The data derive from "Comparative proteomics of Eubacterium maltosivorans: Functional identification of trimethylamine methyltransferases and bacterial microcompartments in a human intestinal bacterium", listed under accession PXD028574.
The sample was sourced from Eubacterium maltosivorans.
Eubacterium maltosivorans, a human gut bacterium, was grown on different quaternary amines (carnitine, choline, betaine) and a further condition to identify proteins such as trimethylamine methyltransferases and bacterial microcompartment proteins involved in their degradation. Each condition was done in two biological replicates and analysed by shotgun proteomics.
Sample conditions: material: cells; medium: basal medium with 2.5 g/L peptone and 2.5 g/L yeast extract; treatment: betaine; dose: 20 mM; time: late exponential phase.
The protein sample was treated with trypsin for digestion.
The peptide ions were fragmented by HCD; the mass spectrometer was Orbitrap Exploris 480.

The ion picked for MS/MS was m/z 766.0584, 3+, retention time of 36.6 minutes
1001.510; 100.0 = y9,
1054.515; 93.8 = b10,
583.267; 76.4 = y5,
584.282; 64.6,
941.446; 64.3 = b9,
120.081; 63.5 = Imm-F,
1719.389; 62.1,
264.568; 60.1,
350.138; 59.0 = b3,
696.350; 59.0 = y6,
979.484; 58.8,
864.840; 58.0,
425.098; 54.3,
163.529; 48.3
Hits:
  SDFVLNHAGILQAYALGSYEK	strong, 90%
Modified residues: none
Chemical formula: C105H158N26O32
Monoisotopic mass: 2295.1535 Da
Matched intensity: 56%
Bond coverage: 6 of 20
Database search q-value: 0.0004
Organism: Eubacterium maltosivorans
Residues the ladder does not order: S1-F3, V4-G9, L11-Q12, A13-A15, G17-K21